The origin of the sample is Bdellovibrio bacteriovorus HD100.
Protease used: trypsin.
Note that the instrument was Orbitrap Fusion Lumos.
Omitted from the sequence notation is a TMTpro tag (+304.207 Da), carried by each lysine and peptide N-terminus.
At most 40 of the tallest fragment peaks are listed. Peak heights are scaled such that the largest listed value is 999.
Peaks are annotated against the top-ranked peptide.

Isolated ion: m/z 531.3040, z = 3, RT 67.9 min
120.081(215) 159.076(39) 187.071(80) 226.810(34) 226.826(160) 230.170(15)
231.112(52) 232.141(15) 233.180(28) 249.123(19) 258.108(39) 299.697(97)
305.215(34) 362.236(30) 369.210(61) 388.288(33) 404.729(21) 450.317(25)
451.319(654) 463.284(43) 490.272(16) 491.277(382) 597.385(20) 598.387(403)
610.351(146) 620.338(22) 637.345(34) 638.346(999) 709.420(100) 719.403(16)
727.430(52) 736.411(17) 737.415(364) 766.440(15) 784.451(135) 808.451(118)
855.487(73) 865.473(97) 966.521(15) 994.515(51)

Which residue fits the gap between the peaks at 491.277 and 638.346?
Gap: 147.069 | Match: phenylalanine (F) | Residue mass: 147.068

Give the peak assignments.
451.319 -> y1 +K | 598.387 -> y2 +F | 299.697 -> y2++ | 727.430 -> y3 +E | 784.451 -> y4 +G | 855.487 -> y5 +A | 362.236 -> b1 +G | 491.277 -> b2 +E | 638.346 -> b3 +F | 737.415 -> b4 +V | 808.451 -> b5 +A | 865.473 -> b6 +G | 994.515 -> b7 +E | 709.420 -> y3-H2O | 766.440 -> y4-H2O | 620.338 -> b3-H2O | 719.403 -> b4-H2O | 463.284 -> a2 | 610.351 -> a3 | 966.521 -> a7 | 159.076 -> int GE-CO | 187.071 -> int GE | 258.108 -> int AGE | 120.081 -> Imm-F | 305.215 -> cleaved tag

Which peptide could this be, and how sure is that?
GEFVAGEFK - firm

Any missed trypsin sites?
None.

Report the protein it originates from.
Methyl-accepting chemotaxis protein (mcpA, Q6MJE7), residues 113 to 121.